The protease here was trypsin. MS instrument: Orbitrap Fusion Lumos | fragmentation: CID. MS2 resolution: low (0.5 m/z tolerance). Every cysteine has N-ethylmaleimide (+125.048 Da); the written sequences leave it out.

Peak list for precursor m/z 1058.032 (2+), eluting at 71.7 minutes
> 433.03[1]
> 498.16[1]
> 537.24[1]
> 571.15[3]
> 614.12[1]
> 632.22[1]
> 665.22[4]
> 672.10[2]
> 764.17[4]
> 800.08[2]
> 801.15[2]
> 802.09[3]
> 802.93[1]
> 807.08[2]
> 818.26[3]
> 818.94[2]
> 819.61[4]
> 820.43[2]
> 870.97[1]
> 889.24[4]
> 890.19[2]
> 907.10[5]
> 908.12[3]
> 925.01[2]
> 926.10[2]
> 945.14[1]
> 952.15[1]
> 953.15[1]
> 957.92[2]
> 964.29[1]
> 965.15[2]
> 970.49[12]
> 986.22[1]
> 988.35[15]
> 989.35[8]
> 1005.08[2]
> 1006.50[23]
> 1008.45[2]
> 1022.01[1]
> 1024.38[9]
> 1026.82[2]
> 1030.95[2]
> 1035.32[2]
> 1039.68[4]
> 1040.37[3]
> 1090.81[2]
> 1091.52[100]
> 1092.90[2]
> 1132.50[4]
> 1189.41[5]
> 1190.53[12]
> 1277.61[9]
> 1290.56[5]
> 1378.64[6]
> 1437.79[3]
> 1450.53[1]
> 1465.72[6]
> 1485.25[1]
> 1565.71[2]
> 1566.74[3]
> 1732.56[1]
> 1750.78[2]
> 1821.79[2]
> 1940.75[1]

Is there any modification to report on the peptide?
No.

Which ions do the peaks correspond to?
y10 at 1091.52, b10-H2O at 1006.50, y11 at 1190.53, y12 at 1277.61, b10 at 1024.38, y13 at 1378.64, y14 at 1465.72, y6 at 665.22, y15 at 1566.74, y19 2+ at 1008.45, b18 at 1821.79, y5 at 537.24, b6-H2O at 632.22

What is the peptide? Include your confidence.
VTFNSTSTSVPTEVQTAAFK
How sure: 0.99

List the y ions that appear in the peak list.
y5, y6, y10, y11, y12, y13, y14, y15 and y19.

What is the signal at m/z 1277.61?
m/z 1277.61 is identified as y12, representing the last 12 residues (SVPTEVQTAAFK), charge 1+.

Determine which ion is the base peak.
m/z 1091.52 is assigned as y10, that is, the last 10 residues (PTEVQTAAFK), charge 1+.